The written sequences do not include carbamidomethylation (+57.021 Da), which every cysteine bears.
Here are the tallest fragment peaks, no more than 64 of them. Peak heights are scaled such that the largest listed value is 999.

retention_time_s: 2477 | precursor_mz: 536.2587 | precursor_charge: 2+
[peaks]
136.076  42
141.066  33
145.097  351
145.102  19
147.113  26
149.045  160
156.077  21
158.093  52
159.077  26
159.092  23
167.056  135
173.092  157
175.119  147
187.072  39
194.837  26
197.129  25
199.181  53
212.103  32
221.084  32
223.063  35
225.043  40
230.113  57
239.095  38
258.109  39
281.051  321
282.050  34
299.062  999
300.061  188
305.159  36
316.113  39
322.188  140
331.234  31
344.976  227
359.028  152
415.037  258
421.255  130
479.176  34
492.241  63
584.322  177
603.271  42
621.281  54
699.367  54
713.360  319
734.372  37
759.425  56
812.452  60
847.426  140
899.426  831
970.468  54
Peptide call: TAGEEYVFR, secure
Chemical formula: C48H70N12O16; Backbone bonds with an ion: 8 of 8; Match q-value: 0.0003; Source protein: Titin (Ttn, A2ASS6); Position in protein: 27148-27156; Taxon: Mus musculus; Observed mass: 1070.503 Da; Cleavage: one end was not made by the enzyme; Order not fixed by the main ion series: none
Fragment annotation:
- imm Y, 136.076
- a2+, 145.097
- y1-NH3+, 158.093
- internal GE-CO, 159.077
- b2+, 173.092
- y1+, 175.119
- internal GE, 187.072
- b3-H2O+, 212.103
- b3+, 230.113
- internal AGE, 258.109
- y2-NH3+, 305.159
- internal GEE, 316.113
- y2+, 322.188
- y3+, 421.255
- internal GEEY, 479.176
- y4+, 584.322
- y5+, 713.360
- y7+, 899.426
- y8+, 970.468

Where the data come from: Species: Mus musculus. Experimental condition: material: soleus muscle fiber sarcoplasm, laser-microdissected; extract: tryptic digest. Proteins were proteolysed with trypsin. Acquisition instrument: Q Exactive.